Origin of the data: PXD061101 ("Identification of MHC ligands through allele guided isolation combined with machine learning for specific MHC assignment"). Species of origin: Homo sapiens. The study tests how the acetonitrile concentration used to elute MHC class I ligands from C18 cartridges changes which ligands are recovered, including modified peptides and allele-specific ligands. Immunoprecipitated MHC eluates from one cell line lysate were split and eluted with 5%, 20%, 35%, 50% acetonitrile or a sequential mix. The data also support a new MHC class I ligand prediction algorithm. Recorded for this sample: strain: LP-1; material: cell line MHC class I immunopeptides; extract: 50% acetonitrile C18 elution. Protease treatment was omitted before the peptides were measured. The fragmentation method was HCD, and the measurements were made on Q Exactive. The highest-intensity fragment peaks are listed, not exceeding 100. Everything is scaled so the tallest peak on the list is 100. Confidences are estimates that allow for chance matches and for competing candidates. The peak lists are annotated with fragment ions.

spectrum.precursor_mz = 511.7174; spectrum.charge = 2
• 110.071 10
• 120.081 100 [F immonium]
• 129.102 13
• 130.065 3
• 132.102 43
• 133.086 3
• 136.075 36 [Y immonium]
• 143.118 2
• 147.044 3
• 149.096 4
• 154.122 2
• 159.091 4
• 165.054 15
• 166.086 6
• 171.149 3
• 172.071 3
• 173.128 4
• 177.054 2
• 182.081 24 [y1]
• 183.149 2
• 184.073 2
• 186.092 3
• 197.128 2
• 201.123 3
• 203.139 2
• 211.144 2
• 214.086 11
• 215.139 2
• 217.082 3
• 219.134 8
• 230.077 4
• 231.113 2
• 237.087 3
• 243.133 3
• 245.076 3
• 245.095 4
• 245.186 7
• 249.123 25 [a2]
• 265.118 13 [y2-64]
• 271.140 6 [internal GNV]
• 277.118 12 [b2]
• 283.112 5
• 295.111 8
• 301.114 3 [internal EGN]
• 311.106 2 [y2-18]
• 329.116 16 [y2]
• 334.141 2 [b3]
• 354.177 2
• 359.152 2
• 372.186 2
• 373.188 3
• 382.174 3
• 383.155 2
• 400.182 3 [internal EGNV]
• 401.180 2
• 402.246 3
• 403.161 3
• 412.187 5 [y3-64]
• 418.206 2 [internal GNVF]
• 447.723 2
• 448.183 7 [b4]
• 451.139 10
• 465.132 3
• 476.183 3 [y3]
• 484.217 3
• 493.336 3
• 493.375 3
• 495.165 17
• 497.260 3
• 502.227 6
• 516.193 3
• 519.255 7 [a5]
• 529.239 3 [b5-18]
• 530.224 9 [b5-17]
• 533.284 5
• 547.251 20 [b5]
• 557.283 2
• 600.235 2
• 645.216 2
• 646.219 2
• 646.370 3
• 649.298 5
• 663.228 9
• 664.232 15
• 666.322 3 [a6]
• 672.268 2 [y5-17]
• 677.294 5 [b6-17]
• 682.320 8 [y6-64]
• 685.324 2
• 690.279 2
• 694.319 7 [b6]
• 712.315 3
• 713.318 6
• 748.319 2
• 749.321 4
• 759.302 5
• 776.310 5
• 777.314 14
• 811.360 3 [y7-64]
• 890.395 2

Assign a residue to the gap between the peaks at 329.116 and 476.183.
For a gap of 147.067, the match is phenylalanine (F), with residue mass 147.068.

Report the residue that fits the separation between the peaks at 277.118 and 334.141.
The separation is 57.023, consistent with glycine (G) at residue mass 57.021.

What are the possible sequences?
* FEGNVFM[+15.9949]Y: firm, 99%

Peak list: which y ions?
y1, y2 and y3.